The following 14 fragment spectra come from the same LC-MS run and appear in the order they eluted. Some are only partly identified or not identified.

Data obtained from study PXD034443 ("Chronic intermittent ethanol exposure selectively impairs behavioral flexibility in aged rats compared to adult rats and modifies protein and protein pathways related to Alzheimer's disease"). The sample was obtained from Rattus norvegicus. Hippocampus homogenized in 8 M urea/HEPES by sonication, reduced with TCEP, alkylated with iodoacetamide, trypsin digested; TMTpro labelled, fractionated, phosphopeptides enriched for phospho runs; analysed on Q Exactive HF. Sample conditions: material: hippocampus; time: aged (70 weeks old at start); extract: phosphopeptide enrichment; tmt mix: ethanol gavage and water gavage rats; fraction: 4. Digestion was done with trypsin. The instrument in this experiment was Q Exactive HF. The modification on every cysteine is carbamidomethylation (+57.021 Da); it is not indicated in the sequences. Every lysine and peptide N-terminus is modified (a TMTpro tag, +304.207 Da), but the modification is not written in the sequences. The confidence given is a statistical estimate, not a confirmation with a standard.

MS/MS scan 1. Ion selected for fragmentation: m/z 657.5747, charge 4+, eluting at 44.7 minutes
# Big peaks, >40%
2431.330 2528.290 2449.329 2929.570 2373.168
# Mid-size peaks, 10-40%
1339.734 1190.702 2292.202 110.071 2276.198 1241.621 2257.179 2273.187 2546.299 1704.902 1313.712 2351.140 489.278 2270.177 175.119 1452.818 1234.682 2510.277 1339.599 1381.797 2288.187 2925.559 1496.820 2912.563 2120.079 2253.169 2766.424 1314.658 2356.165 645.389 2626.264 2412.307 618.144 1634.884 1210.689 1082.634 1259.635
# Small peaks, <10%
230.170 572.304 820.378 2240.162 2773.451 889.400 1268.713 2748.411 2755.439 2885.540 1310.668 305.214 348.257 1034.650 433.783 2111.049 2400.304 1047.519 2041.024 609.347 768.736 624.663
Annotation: y1 +R 175.119; y4 +VSQ 489.278; y7 +SED 820.378; y11 1339.599; b2^2 +EK 433.783; b4 +PA 1034.650; y8-H3PO4 889.400; y11-H3PO4 1241.621; b6-H3PO4 1190.702; b13-H3PO4 2041.024; cleaved tag 305.214
Match: EKPASS(+79.97)PVRS(+79.97)SEDVSQR, probability 0.75; or EKPAS(+79.97)SPVRS(+79.97)SEDVSQR, probability 0.15; or something unlisted, probability 0.10

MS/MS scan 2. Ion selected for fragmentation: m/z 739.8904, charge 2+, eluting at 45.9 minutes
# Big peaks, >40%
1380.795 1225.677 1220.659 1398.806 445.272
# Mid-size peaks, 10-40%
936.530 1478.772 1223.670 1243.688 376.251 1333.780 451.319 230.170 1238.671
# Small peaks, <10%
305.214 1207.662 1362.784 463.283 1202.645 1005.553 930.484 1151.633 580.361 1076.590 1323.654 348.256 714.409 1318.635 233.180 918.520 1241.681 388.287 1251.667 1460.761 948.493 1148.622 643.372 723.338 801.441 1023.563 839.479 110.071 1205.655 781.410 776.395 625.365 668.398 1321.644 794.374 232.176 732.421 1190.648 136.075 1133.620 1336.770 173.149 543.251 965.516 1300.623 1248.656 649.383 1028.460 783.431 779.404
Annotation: y1 +K 451.319; y2 +E 580.361; y5 +TAS 839.479; y6 +P 936.530; b1 +A 376.251; b2 +S(+79.97) 543.251; b7 1028.460; y3-H2O 649.383; y6-H2O 918.520; y7-H3PO4 1005.553; b2-H3PO4 445.272; b4-H3PO4 643.372; b4-H2O 723.338; b5-H3PO4 714.409; b5-H2O 794.374; b6-H3PO4 801.441; b7-H3PO4 930.484; a1 348.256; parent 1478.772; cleaved tag 305.214
Match: AS(+79.97)PTASEK, probability 0.99

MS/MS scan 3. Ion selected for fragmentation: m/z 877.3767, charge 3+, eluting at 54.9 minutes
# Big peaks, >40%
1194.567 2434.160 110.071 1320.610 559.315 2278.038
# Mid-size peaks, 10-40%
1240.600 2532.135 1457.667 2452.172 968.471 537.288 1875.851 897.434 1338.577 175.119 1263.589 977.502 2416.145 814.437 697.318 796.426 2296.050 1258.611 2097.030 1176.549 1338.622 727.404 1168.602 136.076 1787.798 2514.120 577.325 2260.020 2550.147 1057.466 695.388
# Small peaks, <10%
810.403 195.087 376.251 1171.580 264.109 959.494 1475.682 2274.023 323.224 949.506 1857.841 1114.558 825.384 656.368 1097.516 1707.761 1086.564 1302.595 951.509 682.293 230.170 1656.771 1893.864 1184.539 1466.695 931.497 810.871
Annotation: y1 +R 175.119; y4 +PQH 537.288; y5 +C 697.318; y6 +L 810.403; y7 +S 897.434; y8 +A 968.471; y9 +E 1097.516; y10 +P 1194.567; b1 +A 376.251; b6 825.384; y10-H2O 1176.549; y11-H3PO4 1263.589; y12-H3PO4 1320.610; y13-H3PO4 1457.667; y14-H3PO4^2 810.871; y15-H3PO4 1707.761; y17-H3PO4 1875.851; b4-H3PO4 559.315; b5-H3PO4 656.368; b6-H3PO4 727.404; b7-H3PO4 814.437; b8-H3PO4 977.502; b8-H2O 1057.466; b9-H3PO4 1114.558; b10-H3PO4 1171.580; b11-H3PO4 1338.577; int. HG 195.087; imm(H) 110.071; imm(Y) 136.076
Match: AGGS(+79.97)PASYHGS(+79.97)PEASLCPQHR, probability 0.99

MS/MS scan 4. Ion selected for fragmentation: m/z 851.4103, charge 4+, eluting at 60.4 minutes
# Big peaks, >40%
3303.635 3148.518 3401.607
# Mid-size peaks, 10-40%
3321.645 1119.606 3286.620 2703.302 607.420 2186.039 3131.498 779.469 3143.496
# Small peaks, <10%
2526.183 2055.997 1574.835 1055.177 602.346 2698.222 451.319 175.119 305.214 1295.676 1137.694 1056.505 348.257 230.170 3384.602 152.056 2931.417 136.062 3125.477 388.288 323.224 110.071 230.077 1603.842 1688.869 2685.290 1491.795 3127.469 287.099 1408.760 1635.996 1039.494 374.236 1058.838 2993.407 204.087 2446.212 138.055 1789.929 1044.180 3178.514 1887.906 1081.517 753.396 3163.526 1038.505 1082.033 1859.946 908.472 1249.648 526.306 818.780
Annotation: y1 +R 175.119; y2 +K 607.420; y4 +GD 779.469; y8 1119.606; y15 1887.906; y17 +PA 2055.997; y20 +FSR 2446.212; y23 +GAE 2703.302; y25 +LD 2931.417; y23-H2O 2685.290; b3-H3PO4 602.346; b9-H3PO4 1249.648; b13-H3PO4 1603.842; b18-H3PO4 2186.039; b22-H3PO4 2526.183; b24-H3PO4 2698.222; imm(H) 110.071; cleaved tag 305.214
Match: S(+79.97)LDGAEFSRPASVSENHDAGPDGDKR, probability 0.90

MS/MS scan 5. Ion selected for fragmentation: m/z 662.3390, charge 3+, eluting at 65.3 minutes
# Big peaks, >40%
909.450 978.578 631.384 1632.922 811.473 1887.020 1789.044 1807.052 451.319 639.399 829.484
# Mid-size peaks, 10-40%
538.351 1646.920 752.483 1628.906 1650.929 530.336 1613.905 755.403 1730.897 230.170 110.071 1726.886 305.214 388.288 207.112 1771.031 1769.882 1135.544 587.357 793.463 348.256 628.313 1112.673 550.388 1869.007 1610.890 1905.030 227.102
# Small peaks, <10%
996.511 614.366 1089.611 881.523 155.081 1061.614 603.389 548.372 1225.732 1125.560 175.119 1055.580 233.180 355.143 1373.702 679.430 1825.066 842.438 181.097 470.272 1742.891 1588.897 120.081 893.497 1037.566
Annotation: y1 +K 451.319; y2 +S 538.351; y3 +T 639.399; y4 +L 752.483; y5 +E 881.523; y6 +P 978.578; b2 +RS(+79.97) 628.313; y7-H3PO4 1061.614; b2-H3PO4 530.336; b3-H3PO4 631.384; b5-H3PO4 909.450; b7-H3PO4 1135.544; cleaved tag 305.214
Match: RS(+79.97)TPT(+79.97)PELTSK, probability 0.85; or RST(+79.97)PT(+79.97)PELTSK, probability 0.10

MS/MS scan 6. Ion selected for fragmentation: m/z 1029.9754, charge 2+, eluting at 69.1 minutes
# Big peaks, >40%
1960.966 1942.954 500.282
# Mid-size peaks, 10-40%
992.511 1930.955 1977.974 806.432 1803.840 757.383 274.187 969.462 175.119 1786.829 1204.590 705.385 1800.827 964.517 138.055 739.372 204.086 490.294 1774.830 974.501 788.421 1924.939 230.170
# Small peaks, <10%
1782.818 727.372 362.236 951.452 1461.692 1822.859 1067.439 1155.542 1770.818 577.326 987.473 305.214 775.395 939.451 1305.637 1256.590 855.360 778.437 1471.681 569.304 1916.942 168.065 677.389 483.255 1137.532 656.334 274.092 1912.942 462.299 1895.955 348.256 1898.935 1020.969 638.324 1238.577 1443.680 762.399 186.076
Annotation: y1 +R 175.119; y2 +V 274.187; y4 +PE 500.282; y7 +TSS(+79.97) 855.360; y9 +PD 1067.439; b1 +G 362.236; b2 +Q 490.294; b3 +S 577.326; b4 +Q 705.385; b5 +T 806.432; b6 +W 992.511; b8 +PD 1204.590; b9 +T 1305.637; y4-NH3 483.255; y5-H3PO4 569.304; y6-H3PO4 656.334; y7-H3PO4 757.383; y9-H3PO4 969.462; y10-H3PO4 1155.542; y11-H3PO4 1256.590; y13-H3PO4 1471.681; b5-H2O 788.421; b6-H2O 974.501; b11-H3PO4 1461.692; a2 462.299; a4 677.389; a5 778.437; a6 964.517; parent-H2O^2 1020.969; cleaved tag 305.214
Match: GQSQTWPDTSS(+79.97)PEVR, probability 0.98

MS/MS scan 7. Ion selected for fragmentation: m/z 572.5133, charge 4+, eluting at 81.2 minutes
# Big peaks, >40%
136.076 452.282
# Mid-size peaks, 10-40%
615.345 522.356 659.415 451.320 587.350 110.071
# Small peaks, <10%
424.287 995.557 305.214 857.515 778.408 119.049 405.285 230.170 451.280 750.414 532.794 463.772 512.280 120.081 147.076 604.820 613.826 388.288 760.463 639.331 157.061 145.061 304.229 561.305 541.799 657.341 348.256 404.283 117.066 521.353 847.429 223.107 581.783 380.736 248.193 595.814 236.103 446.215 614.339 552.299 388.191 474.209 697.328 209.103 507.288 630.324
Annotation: y1 +K 451.320; y2 +A 522.356; y3 +H 659.415; y4 +T 760.463; y4^2 380.736; y5 +P 857.515; b1 +F 452.282; b2 +Y 615.345; b3 +Y 778.408; y6-H3PO4^2 463.772; y7-H3PO4^2 507.288; b4-H3PO4 847.429; a1 424.287; a2 587.350; a3 750.414; int. SG-CO 117.066; int. SG 145.061; int. HA 209.103; imm(H) 110.071; imm(F) 120.081; imm(Y) 136.076; cleaved tag 305.214
Match: FYYS(+79.97)SGSSS(+79.97)PTHAK, probability 0.40; or FYYSS(+79.97)GSSS(+79.97)PTHAK, probability 0.30; or FYYSSGS(+79.97)SS(+79.97)PTHAK, probability 0.25

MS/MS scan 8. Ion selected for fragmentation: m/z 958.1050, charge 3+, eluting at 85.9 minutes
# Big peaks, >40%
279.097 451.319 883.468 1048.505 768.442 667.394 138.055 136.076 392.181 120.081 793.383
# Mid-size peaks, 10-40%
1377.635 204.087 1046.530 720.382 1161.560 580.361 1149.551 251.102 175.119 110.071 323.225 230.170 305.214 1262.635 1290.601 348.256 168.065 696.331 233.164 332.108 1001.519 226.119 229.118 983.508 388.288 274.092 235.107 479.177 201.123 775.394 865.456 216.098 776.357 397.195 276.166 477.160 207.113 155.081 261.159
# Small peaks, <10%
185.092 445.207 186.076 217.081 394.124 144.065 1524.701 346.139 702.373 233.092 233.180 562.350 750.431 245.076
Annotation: y1 +R 175.119; y6 696.331; y7 +P 793.383; y7^2 397.195; y10 +PGT 1048.505; y11 +T 1149.551; y12 +I 1262.635; y7-NH3 776.357; b5-H3PO4 720.382; int. PPSY 445.207; imm(Y) 136.076; cleaved tag 305.214
Match: SGTST(+79.97)PTT(+79.97)PGSTAITPGTPPSYSSR, probability 0.35; or SGTS(+79.97)TPTT(+79.97)PGSTAITPGTPPSYSSR, probability 0.15; or SGTST(+79.97)PT(+79.97)TPGSTAITPGTPPSYSSR, probability 0.05; or SGTST(+79.97)PTTPGS(+79.97)TAITPGTPPSYSSR, probability 0.05; or something unlisted, probability 0.40

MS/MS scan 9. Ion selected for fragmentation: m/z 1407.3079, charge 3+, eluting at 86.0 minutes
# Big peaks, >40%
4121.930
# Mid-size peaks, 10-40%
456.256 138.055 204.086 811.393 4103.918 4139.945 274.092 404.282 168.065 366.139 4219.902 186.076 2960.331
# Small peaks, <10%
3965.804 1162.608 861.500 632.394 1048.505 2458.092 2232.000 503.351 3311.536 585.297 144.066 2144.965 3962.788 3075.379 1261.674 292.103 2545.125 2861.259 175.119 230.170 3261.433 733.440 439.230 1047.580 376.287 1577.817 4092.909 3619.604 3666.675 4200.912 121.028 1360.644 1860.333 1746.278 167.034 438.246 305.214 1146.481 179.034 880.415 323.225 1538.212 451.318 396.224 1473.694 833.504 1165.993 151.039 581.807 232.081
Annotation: y1 +R 175.119; y4 +PPS 456.256; y5 +E 585.297; y7 +PE 811.393; y10 +PAS(+79.97) 1146.481; b1 +V 404.282; b2 +V 503.351; b3 +E 632.394; b4 +T 733.440; b5 +Q 861.500; b6 +W 1047.580; b7 +D 1162.608; b8 +V 1261.674; b12 1577.817; y4-H2O 438.246; y4-NH3 439.230; y8-H3PO4 880.415; y10-H3PO4 1048.505; y19-H3PO4 2144.965; y20-H3PO4 2232.000; y22-H3PO4 2458.092; y23-H3PO4 2545.125; y27-H3PO4 2861.259; y28-H3PO4 2960.331; y29-H3PO4 3075.379; y30-H3PO4 3261.433; y33-H3PO4 3619.604; b28-H3PO4 3311.536; b31-H3PO4 3666.675; a1 376.287; a5 833.504; parent 4219.902; cleaved tag 305.214
Match: VVETQWDVSSAASPESPQECARPEEPAS(+79.97)PEEPPSR, probability 0.99

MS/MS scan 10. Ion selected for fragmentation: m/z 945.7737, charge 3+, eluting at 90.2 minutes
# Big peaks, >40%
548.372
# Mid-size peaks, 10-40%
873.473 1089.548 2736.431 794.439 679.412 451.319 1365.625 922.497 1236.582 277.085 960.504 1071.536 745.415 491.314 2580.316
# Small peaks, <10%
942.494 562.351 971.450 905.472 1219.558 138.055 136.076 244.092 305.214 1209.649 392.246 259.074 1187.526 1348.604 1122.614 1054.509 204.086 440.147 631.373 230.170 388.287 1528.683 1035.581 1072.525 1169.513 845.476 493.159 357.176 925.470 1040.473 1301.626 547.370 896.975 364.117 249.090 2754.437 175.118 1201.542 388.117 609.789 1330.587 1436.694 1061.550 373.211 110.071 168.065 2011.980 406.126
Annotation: y1 +K 451.319; y2 +P 548.372; y3 +M 679.412; y4 +D 794.439; y5 +Q 922.497; y6 +L 1035.581; y7 +S 1122.614; y8 +S 1209.649; b1 +S 392.246; b2 +V 491.314; b3 +A 562.351; b6 +S(+79.97)NQ 971.450; b8 +SE 1187.526; y5-NH3 905.472; b4-H3PO4 631.373; b5-H3PO4 745.415; b6-H3PO4 873.473; b7-H3PO4 960.504; b7-H2O 1040.473; b8-H3PO4 1089.548; b8-H2O 1169.513; b9-H3PO4 1236.582; b10-H3PO4 1365.625; b11-H3PO4 1528.683; int. QD 244.092; int. EM(+15.99)-CO 249.090; int. EM(+15.99)-H2O 259.074; int. EM(+15.99) 277.085; int. LQD 357.176; int. SEM(+15.99) 364.117; int. EM(+15.99)E-H2O 388.117; int. EM(+15.99)E 406.126; int. M(+15.99)EY 440.147; int. SEM(+15.99)E 493.159; imm(Y) 136.076; cleaved tag 305.214
Match: SVAS(+79.97)NQSEM(+15.99)EYSSLQDMPK, probability 0.99

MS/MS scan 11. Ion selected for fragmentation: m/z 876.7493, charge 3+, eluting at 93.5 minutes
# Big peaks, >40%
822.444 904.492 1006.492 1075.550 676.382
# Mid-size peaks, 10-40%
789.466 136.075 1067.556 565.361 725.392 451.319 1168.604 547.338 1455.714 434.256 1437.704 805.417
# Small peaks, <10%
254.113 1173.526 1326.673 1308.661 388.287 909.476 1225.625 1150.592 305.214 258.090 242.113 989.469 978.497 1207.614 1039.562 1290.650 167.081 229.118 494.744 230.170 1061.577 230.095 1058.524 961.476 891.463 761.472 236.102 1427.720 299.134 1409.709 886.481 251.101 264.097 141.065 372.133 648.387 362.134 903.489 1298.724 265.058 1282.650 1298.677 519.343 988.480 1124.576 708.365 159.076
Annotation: y1 +K 451.319; y2 +N 565.361; y3 +C 725.392; y4 +P 822.444; y5 +S 909.476; y7 +PS(+79.97) 1173.526; b1 +E 434.256; b2 +I 547.338; b3 +E 676.382; b4 +I 789.466; b5 +D 904.492; b6 +Y 1067.556; b7 +T 1168.604; b8 +G 1225.625; b9 +T 1326.673; b10 +E 1455.714; y3-NH3 708.365; y4-NH3 805.417; y5-H2O 891.463; y6-H3PO4 978.497; y7-H3PO4 1075.550; b5-H2O 886.481; b7-H2O 1150.592; b8-H2O 1207.614; b9-H2O 1308.661; b10-H2O 1437.704; a2 519.343; a3 648.387; a4 761.472; a6 1039.562; a9 1298.677; a10 1427.720; int. TG-H2O 141.065; int. TG 159.076; int. ID 229.118; int. PC-CO 230.095; int. PC 258.090; int. PS(+79.97) 265.058; int. PCN 372.133; imm(Y) 136.075; cleaved tag 305.214
Match: EIEIDYTGTEPS(+79.97)SPCNK, probability 0.85; or EIEIDYTGTEPSS(+79.97)PCNK, probability 0.15

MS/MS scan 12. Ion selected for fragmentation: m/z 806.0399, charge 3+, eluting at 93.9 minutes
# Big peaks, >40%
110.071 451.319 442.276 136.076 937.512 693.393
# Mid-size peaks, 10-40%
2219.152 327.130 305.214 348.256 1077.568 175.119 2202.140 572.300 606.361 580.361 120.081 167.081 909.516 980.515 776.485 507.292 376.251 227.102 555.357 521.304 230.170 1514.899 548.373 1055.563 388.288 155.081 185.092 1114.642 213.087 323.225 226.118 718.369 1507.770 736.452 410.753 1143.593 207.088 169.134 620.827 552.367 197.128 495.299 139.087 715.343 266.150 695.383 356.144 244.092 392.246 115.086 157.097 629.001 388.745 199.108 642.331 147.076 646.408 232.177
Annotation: y1 +R 175.119; y4 +PGI 442.276; b1 +A 376.251; b2 +M 507.292; b3 +V 606.361; b4 +S 693.393; b6 +PF 937.512; y7-H3PO4 695.383; y10-H3PO4 980.515; y11-H3PO4 1077.568; b8-H3PO4 1143.593; b8-H3PO4^2 572.300; b9-H3PO4^2 620.827; a1 348.256; a6 909.516; imm(H) 110.071; imm(F) 120.081; cleaved tag 305.214
Match: AMVSPFHS(+79.97)PPSTPSS(+79.97)PGIR, probability 0.65; or AMVSPFHS(+79.97)PPSTPS(+79.97)SPGIR, probability 0.15; or AMVSPFHS(+79.97)PPST(+79.97)PSSPGIR, probability 0.15

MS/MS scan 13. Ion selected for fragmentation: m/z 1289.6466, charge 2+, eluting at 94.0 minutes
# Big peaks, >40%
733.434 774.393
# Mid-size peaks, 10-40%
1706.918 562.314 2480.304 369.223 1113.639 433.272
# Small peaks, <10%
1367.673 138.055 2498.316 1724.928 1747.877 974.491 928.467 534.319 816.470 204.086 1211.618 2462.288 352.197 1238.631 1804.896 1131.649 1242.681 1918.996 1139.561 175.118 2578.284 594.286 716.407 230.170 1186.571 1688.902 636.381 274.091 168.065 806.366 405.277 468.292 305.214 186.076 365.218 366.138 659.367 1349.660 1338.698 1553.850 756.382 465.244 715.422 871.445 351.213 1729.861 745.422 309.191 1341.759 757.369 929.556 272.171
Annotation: y1 +R 175.118; y2 +P 272.171; y3 +P 369.223; y4 +V 468.292; y6 +PA 636.381; y7 +P 733.434; y11 1211.618; y17 1804.896; b1 +Q 433.272; b2 +E 562.314; b3 +P 659.367; b4 +D 774.393; b5 +P 871.445; b6 +G 928.467; b8 +PN 1139.561; b9 +V 1238.631; b10 +E 1367.673; y3-H2O 351.213; y3-NH3 352.197; y7-NH3 716.407; y8-H3PO4 816.470; y9-H3PO4 929.556; y11-H3PO4 1113.639; y12-H3PO4 1242.681; y13-H3PO4 1341.759; y17-H3PO4 1706.918; y19-H3PO4 1918.996; b4-H2O 756.382; b4-NH3 757.369; b10-H2O 1349.660; b14-H3PO4 1747.877; a1 405.277; a2 534.319; parent 2578.284; int. PPAV 365.218; int. PGPNV 465.244; int. PGPNVE 594.286; cleaved tag 305.214
Match: QEPDPGPNVEPSIT(+79.97)PPAVPPR, probability 0.99

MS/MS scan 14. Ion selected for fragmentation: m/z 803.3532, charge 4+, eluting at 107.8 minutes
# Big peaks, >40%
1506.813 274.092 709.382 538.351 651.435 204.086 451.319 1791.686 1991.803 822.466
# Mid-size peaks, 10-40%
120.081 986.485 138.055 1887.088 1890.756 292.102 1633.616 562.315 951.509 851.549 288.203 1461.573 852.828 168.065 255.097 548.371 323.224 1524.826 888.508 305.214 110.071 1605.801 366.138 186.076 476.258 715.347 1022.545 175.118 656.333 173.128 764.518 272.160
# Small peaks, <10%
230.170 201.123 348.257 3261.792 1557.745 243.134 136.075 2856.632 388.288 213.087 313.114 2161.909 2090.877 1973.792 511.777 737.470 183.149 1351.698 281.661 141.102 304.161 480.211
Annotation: y1 +R 175.118; y2 +E 304.161; b2 +EQ 562.315; b3 +F 709.382; b4 +L 822.466; b5 +E 951.509; b6 +A 1022.545; y6-H3PO4 715.347; y8-H3PO4^2 480.211; y12-H3PO4 1461.573; y14-H3PO4 1633.616; y15-H3PO4^2 852.828; y16-H3PO4 1791.686; y17-H3PO4 1890.756; y18-H3PO4 1991.803; y19-H3PO4 2090.877; y20-H3PO4 2161.909; int. AVT 272.160; imm(F) 120.081; cleaved tag 305.214
Match: EQFLEAVTVSAGDEEEDEDGS(+79.97)REER, probability 0.99